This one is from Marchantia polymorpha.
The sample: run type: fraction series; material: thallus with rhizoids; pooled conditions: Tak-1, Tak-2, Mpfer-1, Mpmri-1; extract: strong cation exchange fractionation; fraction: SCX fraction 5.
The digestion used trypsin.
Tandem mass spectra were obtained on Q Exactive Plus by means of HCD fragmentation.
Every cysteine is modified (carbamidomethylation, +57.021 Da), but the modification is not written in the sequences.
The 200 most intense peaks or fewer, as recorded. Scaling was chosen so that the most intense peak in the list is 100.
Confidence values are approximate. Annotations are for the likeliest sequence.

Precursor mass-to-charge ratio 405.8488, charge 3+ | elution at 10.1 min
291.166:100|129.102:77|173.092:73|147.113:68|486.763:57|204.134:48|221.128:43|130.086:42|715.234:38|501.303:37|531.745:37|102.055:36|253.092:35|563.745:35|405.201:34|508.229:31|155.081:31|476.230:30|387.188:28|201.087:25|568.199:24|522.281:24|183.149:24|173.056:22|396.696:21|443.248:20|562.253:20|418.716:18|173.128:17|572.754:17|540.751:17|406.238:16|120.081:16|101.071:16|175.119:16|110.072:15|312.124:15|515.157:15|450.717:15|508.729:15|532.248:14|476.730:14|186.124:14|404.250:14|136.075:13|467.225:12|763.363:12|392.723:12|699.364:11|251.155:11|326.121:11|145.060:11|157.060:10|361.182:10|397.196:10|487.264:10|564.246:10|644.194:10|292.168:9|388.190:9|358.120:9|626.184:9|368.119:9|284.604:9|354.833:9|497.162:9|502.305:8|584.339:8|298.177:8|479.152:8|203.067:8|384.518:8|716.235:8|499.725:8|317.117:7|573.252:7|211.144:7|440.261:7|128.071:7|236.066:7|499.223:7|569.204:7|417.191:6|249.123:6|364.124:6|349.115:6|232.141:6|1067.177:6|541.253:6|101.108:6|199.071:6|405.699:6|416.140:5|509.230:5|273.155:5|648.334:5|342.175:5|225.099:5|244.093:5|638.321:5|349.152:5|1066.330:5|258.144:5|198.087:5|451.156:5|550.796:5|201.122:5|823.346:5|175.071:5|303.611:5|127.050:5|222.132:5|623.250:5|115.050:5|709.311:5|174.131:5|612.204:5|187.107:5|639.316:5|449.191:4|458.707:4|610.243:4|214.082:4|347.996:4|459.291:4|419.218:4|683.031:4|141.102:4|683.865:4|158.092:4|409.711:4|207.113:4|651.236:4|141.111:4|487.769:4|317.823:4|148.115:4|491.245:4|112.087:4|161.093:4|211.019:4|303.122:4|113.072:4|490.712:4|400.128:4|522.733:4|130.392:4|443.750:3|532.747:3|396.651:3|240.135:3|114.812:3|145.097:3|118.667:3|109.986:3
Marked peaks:
m/z 291.17: y3
m/z 129.10: y1-H2O
m/z 173.09: a2
m/z 147.11: y1
m/z 204.13: y2
m/z 130.09: y1-NH3
m/z 715.23: b6
m/z 501.30: y5
m/z 102.06: immonium E
m/z 563.75: y10-H2O^2
m/z 508.23: y9^2
m/z 476.23: y9-CH4SO^2
m/z 201.09: b2
m/z 568.20: b5
m/z 418.72: y8-CH4SO^2
m/z 572.75: y10^2
m/z 540.75: y10-CH4SO^2
m/z 110.07: immonium H
m/z 515.16: internal DHDM(+15.99)
m/z 450.72: y8^2
m/z 508.73: y9^2 isotope
m/z 476.73: y9-CH4SO^2 isotope
m/z 186.12: y2-H2O
m/z 763.36: y7
m/z 699.36: y7-CH4SO
m/z 251.16: y5^2
m/z 564.25: y10-H2O^2 isotope
m/z 292.17: y3 isotope
m/z 358.12: b6^2
m/z 368.12: internal DHD
m/z 284.60: b5^2
m/z 497.16: internal EDHD
m/z 502.31: y5 isotope
m/z 584.34: y6-CH4SO
m/z 298.18: internal PIS
m/z 384.52: parent-CH4SO^3
m/z 716.24: b6 isotope
m/z 499.73: y9-H2O^2 isotope
m/z 573.25: y10^2 isotope
m/z 499.22: y9-H2O^2
m/z 569.20: b5 isotope
m/z 349.12: b6-H2O^2
m/z 541.25: y10-CH4SO^2 isotope
m/z 101.11: immonium K
m/z 509.23: y9^2 2nd isotope
m/z 273.16: y3-H2O
m/z 648.33: y6
m/z 258.14: internal ISG
m/z 187.11: y2-NH3
m/z 419.22: y8-CH4SO^2 isotope
m/z 651.24: b6-CH4SO
m/z 148.12: y1 isotope
m/z 400.13: internal HDM(+15.99)
m/z 240.14: internal ISG-H2O
Peptide candidates:
* AEDHDM(+15.99)PISGK (secure, 99%)
Chemical formula: C49H78N14O20S | Theoretical neutral mass: 1214.5238 Da | Share of listed intensity explained: 51% | Bond coverage: 9 of 10 | Precursor neutral mass: 1214.525 Da | Order taken from the database: P7-I8